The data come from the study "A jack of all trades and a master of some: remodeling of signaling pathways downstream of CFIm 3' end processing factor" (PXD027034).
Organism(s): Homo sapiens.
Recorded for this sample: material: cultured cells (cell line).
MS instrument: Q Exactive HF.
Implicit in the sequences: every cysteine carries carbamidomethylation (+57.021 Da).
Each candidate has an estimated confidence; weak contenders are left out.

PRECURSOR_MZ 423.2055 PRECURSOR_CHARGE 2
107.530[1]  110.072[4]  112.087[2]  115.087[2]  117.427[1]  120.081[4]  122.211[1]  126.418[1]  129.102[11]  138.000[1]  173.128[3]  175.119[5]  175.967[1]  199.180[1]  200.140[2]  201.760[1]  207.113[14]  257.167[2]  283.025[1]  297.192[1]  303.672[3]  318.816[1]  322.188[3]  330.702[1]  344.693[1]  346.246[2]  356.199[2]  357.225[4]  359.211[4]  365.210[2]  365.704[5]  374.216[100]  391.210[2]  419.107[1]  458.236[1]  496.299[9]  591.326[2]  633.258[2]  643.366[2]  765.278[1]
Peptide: no reliable match
Measured neutral mass: 844.396 Da